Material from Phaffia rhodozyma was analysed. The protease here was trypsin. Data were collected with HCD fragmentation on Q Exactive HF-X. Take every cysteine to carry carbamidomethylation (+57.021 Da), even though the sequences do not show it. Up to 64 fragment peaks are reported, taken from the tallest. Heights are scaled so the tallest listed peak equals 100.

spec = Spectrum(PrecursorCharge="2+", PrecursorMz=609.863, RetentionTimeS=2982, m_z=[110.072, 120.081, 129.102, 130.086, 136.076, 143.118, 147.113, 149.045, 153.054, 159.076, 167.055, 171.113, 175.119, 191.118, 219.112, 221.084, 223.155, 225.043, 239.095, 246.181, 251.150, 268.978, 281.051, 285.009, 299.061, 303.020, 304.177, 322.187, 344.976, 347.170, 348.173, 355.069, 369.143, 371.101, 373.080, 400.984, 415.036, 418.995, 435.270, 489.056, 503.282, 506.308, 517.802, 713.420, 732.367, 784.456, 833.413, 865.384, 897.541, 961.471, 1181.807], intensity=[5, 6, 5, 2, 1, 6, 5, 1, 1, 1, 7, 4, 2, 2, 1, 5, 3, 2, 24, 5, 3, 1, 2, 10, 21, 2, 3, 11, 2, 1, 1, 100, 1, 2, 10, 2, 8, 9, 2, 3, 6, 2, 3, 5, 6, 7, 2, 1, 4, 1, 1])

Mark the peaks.
- y1, 147.113
- y5, 503.282
- y7, 713.420
- y8, 784.456
- y9, 897.541
- y10^2, 517.802
- b3, 322.187
- b4, 435.270
- b5, 506.308
- y1-18, 129.102
- y1-17, 130.086
- b3-18, 304.177
- imm. H, 110.072

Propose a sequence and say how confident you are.
ALHIAPLPSTAK (prob. 0.99)